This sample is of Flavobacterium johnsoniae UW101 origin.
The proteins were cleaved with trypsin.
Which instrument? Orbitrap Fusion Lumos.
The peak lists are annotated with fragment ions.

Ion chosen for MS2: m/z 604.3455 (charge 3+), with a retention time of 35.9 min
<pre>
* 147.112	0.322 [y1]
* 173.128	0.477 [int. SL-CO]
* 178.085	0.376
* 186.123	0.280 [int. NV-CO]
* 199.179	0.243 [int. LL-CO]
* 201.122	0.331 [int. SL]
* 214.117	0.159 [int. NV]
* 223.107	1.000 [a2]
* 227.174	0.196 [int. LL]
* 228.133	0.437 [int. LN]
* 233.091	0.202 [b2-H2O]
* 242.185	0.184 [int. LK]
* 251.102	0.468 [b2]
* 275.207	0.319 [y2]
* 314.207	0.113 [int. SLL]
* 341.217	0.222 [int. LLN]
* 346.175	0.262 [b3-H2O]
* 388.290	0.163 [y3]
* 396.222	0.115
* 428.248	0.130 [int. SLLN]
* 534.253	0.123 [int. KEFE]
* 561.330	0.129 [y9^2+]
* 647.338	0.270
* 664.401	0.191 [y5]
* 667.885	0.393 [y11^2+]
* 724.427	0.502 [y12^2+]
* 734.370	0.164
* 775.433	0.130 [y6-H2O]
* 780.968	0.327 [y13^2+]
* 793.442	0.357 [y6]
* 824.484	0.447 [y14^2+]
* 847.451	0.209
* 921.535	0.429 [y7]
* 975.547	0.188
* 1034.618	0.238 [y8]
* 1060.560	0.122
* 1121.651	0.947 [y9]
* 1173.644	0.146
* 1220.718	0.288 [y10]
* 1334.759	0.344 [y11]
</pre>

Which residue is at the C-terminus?
Lysine, written K.

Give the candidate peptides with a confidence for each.
YSLLNVSLKEFELKK (99%)

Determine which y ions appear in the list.
y1, y2, y3, y5, y6, y7, y8, y9, y10, y11, y12, y13 and y14.